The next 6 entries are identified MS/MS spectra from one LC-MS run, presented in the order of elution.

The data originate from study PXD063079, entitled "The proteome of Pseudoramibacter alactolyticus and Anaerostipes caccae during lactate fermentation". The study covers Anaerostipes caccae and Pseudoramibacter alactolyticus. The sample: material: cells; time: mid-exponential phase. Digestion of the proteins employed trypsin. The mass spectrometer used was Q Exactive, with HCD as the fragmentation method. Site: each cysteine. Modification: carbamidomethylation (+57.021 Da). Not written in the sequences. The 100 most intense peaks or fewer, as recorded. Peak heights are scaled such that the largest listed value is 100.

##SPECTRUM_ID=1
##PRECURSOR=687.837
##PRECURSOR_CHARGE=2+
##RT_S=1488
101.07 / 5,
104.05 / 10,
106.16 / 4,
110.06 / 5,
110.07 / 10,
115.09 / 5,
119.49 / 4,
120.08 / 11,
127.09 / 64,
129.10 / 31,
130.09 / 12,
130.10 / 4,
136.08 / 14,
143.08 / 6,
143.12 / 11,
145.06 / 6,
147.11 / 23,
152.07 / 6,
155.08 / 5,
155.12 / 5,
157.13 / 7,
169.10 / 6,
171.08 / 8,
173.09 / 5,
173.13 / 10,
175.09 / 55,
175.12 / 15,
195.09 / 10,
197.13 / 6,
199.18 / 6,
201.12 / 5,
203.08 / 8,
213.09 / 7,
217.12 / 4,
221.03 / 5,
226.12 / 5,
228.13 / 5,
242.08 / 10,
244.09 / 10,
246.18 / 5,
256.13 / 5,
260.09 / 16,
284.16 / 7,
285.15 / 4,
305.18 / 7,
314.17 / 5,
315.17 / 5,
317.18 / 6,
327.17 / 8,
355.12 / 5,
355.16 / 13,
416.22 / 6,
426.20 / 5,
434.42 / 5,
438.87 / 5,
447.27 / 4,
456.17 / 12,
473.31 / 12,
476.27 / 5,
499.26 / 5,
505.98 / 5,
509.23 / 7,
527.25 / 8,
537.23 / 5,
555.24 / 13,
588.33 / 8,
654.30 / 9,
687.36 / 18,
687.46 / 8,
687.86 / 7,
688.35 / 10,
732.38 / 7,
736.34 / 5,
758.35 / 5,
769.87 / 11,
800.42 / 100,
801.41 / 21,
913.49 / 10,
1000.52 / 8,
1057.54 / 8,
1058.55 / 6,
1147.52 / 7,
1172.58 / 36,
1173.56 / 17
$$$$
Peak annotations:
104.05: Imm-M
129.10: y(1)-H2O
130.09: y(1)-NH3
147.11: y(1)
175.09: a(2)
203.08: b(2)
228.13: internal GAV
242.08: internal N[Deamidated]GS-H2O
244.09: internal DGA
246.18: y(2)
260.09: internal N[Deamidated]GS
456.17: internal PDDGA
473.31: y(5)
588.33: y(6)
654.30: b(7)-H2O
800.42: y(8)
801.41: y(8) 13C
913.49: y(9)
1000.52: y(10)
1057.54: y(11)
1172.58: y(12)
Top candidate: AMN[Deamidated]GSLPDDGAVVK
Estimated probability: 90%
Bonds covered: 9 of 13; Source protein: Phosphoglucomutase (ANACAC_02851, B0MH89); Protein's organism: Anaerostipes caccae

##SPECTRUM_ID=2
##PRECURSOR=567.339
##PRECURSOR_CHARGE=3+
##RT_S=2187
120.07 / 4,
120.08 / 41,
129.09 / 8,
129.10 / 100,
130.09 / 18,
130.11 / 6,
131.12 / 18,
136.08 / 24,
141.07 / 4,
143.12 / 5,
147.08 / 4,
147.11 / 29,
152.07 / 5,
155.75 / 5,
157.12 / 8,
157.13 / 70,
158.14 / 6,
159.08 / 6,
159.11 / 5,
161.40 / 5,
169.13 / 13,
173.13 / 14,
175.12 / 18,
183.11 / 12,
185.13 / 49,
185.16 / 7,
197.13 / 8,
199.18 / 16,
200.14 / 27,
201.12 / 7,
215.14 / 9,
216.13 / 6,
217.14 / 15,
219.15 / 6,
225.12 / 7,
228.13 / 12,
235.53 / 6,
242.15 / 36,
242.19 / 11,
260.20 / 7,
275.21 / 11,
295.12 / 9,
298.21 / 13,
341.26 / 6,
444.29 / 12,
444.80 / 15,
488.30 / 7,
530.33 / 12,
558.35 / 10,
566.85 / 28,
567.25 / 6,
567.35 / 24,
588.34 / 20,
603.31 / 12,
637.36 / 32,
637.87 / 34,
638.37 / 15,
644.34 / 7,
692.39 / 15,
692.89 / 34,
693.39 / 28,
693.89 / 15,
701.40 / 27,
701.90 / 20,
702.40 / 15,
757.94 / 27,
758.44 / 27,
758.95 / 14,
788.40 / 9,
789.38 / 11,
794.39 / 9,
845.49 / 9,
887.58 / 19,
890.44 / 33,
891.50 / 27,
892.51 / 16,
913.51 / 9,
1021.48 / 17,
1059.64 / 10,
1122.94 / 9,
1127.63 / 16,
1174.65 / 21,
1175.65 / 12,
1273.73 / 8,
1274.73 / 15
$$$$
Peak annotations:
120.08: Imm-F
129.10: y(1)-H2O
130.09: y(1)-NH3
130.11: y(1)-H2O 13C
147.11: y(1)
157.13: a(2)
158.14: a(2) 13C
185.13: b(2)
275.21: y(2)
298.21: b(3)
341.26: internal VLK
444.29: y(7)^2
444.80: y(7)^2 13C
637.36: y(11)^2
637.87: y(11)^2 13C
638.37: y(11)^2 13C2
692.39: y(12)-H2O^2
692.89: y(12)-NH3^2
693.39: y(12)-NH3^2 13C
693.89: y(12)-NH3^2 13C2
701.40: y(12)^2
701.90: y(12)^2 13C
702.40: y(12)^2 13C2
757.94: y(13)^2
758.44: y(13)^2 13C
758.95: y(13)^2 13C2
887.58: y(7)
1059.64: y(9)
1174.65: y(10)
1175.65: y(10) 13C
1273.73: y(11)
1274.73: y(11) 13C
Top candidate: ALLQVDGDFRPVLKK with an M+1 precursor
Estimated probability: 99%
Bonds covered: 8 of 14; Source protein: Small ribosomal subunit protein uS9 (rpsI, B0MGX6); Protein's organism: Anaerostipes caccae

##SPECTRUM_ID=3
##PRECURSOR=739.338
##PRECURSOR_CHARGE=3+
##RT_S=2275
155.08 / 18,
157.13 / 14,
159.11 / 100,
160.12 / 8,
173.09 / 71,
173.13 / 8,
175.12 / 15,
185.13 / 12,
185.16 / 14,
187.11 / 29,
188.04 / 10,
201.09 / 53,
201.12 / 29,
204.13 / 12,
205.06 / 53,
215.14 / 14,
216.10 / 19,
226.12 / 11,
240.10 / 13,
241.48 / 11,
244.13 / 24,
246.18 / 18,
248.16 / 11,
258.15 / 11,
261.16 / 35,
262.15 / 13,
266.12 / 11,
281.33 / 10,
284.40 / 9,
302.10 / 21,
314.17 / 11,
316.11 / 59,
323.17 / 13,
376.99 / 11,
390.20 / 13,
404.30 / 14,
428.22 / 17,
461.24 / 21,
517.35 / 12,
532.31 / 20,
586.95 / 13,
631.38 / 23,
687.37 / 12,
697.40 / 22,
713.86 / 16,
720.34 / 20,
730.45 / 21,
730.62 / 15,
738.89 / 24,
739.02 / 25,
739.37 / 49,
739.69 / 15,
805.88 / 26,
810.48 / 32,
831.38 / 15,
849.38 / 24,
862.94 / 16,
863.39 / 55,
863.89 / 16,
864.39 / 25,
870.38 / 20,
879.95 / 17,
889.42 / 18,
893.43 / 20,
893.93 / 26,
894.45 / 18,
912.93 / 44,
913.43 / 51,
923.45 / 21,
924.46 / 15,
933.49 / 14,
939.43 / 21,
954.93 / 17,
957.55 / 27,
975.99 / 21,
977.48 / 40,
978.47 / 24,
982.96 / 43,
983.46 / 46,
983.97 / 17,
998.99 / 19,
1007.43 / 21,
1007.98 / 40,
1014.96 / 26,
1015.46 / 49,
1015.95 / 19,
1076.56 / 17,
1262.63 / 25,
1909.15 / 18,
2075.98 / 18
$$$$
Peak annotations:
159.11: a(2)
160.12: a(2) 13C
187.11: b(2)
204.13: y(2)
226.12: b(3)-H2O
244.13: b(3)
261.16: y(3)
302.10: internal DDA
390.20: y(4)
461.24: y(5)
720.34: y(7)
805.88: y(15)^2
831.38: y(8)-H2O
849.38: y(8)
863.39: y(16)^2
863.89: y(16)^2 13C
864.39: y(16)^2 13C2
912.93: y(17)^2
913.43: y(17)^2 13C
977.48: y(9)
982.96: y(19)-CH4SO^2
983.46: y(19)-CH4SO^2 13C
983.97: y(19)-CH4SO^2 13C2
1014.96: y(19)^2
1015.46: y(19)^2 13C
1015.95: y(19)^2 13C2
1076.56: y(10)
Top candidate: SVGM[Oxidation]VDDAYNAVKECVAEGGK with an M+1 precursor
Estimated probability: 99%
Bonds covered: 13 of 20; Source protein: Small ribosomal subunit protein uS2 (rpsB, B0MDL9); Protein's organism: Anaerostipes caccae

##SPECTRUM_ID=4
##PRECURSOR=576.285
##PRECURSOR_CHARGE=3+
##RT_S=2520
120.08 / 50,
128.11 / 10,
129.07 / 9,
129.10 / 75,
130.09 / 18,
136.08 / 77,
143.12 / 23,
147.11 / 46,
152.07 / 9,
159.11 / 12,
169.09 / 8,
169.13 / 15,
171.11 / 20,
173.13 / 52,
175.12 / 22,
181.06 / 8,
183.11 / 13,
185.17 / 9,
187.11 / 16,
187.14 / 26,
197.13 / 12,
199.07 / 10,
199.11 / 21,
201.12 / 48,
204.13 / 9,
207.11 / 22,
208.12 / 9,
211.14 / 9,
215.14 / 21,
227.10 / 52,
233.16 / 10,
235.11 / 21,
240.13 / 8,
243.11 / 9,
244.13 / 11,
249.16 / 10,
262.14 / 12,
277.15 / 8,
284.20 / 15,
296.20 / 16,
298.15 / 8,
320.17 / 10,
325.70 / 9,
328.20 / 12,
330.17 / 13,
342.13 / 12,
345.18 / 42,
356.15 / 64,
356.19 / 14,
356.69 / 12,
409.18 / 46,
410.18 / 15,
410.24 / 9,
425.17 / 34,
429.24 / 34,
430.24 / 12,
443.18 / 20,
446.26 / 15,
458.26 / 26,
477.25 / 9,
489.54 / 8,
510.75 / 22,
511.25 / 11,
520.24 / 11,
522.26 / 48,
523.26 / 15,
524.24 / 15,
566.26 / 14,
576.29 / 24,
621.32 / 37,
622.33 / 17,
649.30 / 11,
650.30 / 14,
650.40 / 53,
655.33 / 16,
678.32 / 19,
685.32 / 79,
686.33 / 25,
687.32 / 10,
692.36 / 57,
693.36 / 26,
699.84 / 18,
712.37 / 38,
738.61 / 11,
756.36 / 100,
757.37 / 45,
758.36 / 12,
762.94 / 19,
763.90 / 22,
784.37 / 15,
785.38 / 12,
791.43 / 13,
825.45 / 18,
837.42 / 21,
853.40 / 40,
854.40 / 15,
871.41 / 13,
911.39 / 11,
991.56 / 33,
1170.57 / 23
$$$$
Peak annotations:
129.10: y(1)-H2O
130.09: y(1)-NH3
136.08: Imm-Y
147.11: y(1)
173.13: a(2)
183.11: b(2)-H2O
201.12: b(2)
244.13: y(2)-H2O
262.14: y(2)
296.20: b(3)-H2O
330.17: internal TLD
342.13: internal DPE
345.18: y(3)-CH4SO
356.15: internal PEE
409.18: y(3)
410.18: y(3) 13C
429.24: b(4)
430.24: b(4) 13C
443.18: internal PEES
458.26: y(4)-CH4SO
522.26: y(4)
523.26: y(4) 13C
621.32: y(5)-CH4SO
622.33: y(5)-CH4SO 13C
649.30: y(11)^2
655.33: b(6)
685.32: y(5)
686.33: y(5) 13C
692.36: y(6)-CH4SO
693.36: y(6)-CH4SO 13C
756.36: y(6)
784.37: b(7)
785.38: b(7) 13C
791.43: y(7)-CH4SO
837.42: y(7)-H2O
853.40: b(8)-H2O
854.40: b(8)-H2O 13C
871.41: b(8)
Top candidate: VTLDPEESVAYIM[Oxidation]DK with an M+1 precursor
Estimated probability: 99%
Bonds covered: 11 of 14; Source protein: Electron transfer flavoprotein small subunit (ANACAC_00252, B0M9N0); Protein's organism: Anaerostipes caccae

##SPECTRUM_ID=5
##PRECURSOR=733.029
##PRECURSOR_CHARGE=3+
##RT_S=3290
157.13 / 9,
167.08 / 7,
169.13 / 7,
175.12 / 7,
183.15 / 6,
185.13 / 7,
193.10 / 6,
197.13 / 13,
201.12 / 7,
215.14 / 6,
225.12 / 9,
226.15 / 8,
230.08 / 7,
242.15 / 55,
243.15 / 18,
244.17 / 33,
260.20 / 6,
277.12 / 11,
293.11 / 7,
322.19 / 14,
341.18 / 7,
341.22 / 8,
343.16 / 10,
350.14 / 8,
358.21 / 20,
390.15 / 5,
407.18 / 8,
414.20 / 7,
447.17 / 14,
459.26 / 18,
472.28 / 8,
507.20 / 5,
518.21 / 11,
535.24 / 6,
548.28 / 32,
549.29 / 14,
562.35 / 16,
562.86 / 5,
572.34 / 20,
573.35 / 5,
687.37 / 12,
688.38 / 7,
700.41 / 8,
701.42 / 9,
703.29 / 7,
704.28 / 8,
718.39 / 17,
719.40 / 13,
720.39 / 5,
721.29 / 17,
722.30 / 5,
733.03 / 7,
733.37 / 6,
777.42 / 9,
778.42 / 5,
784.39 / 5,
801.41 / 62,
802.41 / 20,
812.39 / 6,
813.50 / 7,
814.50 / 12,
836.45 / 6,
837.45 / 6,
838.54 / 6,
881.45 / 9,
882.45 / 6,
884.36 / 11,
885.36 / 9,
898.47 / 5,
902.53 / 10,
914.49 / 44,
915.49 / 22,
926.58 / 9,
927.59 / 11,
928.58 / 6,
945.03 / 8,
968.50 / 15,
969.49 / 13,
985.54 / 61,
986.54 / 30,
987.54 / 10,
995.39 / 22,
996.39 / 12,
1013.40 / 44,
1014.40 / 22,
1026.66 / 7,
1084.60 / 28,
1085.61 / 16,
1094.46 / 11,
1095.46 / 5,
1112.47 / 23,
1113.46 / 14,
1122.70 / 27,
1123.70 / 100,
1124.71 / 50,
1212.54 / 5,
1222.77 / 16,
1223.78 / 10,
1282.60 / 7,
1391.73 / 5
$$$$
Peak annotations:
157.13: internal AI-CO
185.13: internal AI
197.13: internal LT-H2O
215.14: internal LT
226.15: y(2)-H2O
230.08: internal ND
244.17: y(2)
293.11: internal YE
341.18: y(3)-NH3
343.16: internal IND
350.14: internal EGY
358.21: y(3)
390.15: b(3)-NH3
407.18: b(3)
414.20: internal AIND
447.17: b(4)-NH3
459.26: y(4)
518.21: b(5)-NH3
535.24: b(5)
572.34: y(5)
573.35: y(5) 13C
687.37: y(6)
703.29: b(7)-H2O
704.28: b(7)-NH3
721.29: b(7)
722.30: b(7) 13C
784.39: y(7)-NH3
801.41: y(7)
802.41: y(7) 13C
884.36: b(8)
885.36: b(8) 13C
914.49: y(8)
915.49: y(8) 13C
968.50: y(9)-NH3
985.54: y(9)
986.54: y(9) 13C
987.54: y(9) 13C2
995.39: b(9)-H2O
996.39: b(9)-H2O 13C
1013.40: b(9)
1014.40: b(9) 13C
1084.60: y(10)
1085.61: y(10) 13C
1094.46: b(10)-H2O
1095.46: b(10)-H2O 13C
1112.47: b(10)
1282.60: b(12)
Top candidate: QMFGAEGYEVVAINDLTNPK with an M+1 precursor
Estimated probability: 99%
Bonds covered: 14 of 19; Source protein: Glyceraldehyde-3-phosphate dehydrogenase (gap, B0MGD3); Protein's organism: Anaerostipes caccae

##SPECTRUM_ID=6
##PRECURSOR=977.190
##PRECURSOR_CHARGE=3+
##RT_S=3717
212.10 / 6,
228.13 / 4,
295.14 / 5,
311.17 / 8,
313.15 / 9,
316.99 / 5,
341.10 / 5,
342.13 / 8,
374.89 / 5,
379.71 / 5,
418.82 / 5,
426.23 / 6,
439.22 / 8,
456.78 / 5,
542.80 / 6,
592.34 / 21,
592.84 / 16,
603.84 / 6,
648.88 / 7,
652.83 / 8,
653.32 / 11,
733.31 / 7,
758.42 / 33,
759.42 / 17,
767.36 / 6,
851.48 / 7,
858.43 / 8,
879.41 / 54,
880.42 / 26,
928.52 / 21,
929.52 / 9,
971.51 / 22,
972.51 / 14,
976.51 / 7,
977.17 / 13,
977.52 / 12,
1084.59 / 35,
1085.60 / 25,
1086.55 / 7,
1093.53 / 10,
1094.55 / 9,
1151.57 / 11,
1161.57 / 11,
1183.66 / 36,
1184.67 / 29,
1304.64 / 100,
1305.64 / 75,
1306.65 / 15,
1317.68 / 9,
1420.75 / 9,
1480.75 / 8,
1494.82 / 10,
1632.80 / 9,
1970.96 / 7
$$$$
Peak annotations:
212.10: internal PN
342.13: internal PED
426.23: internal IPNT
439.22: y(3)
542.80: b(10)^2
592.34: b(11)^2
592.84: b(11)^2 13C
648.88: b(12)^2
652.83: y(11)^2
653.32: y(5)
733.31: internal PEDVYE
858.43: b(8)
879.41: y(7)
880.42: y(7) 13C
971.51: b(9)
972.51: b(9) 13C
1084.59: b(10)
1085.60: b(10) 13C
1093.53: y(9)
1183.66: b(11)
1184.67: b(11) 13C
1304.64: y(11)
1305.64: y(11) 13C
1306.65: y(11) 13C2
1494.82: b(15)-NH3
1632.80: y(15)
Top candidate: LDTLKDGDILVLAGSIPNTLPEDVYEK with an M+1 precursor
Estimated probability: 90%
Bonds covered: 10 of 26; Source protein: Tagatose-6-phosphate kinase (pfkB, B0MH64); Protein's organism: Anaerostipes caccae